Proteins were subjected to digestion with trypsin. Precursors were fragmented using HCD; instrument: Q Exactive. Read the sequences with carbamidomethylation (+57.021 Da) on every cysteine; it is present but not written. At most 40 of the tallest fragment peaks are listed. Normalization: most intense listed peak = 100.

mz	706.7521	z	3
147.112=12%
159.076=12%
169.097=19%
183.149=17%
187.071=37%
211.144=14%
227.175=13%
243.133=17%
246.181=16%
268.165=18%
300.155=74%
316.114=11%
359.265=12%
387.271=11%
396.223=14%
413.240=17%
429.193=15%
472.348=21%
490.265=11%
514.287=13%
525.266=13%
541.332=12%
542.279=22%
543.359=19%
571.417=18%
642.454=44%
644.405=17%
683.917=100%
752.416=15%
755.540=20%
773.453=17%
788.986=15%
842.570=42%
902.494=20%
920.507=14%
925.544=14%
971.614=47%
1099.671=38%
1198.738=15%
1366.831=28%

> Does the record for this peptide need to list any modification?
The answer is no.

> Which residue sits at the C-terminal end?
The residue is lysine (K).

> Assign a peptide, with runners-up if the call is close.
GELLEPLPAVQESLAVLLVK (high, 99%)

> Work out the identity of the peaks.
147.112 = y1; 159.076 = a2; 169.097 = int PA; 183.149 = int PL-28; 187.071 = b2; 211.144 = int PL; 227.175 = int LL; 243.133 = int EL; 246.181 = y2; 268.165 = int PAV; 300.155 = b3; 359.265 = y3; 396.223 = int PAVQ; 413.240 = b4; 472.348 = y4; 514.287 = a5; 525.266 = int PAVQE; 541.332 = y10-18(2+); 542.279 = b5; 571.417 = y5; 642.454 = y6; 683.917 = y13(2+); 752.416 = b7; 755.540 = y7; 788.986 = y15(2+); 842.570 = y8; 902.494 = b9-18; 920.507 = b9; 971.614 = y9; 1099.671 = y10; 1198.738 = y11; 1366.831 = y13

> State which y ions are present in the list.
y1, y2, y3, y4, y5, y6, y7, y8, y9, y10, y11, y13 and y15.

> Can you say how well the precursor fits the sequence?
-0.1 ppm, based on a calculated m/z of 706.7522.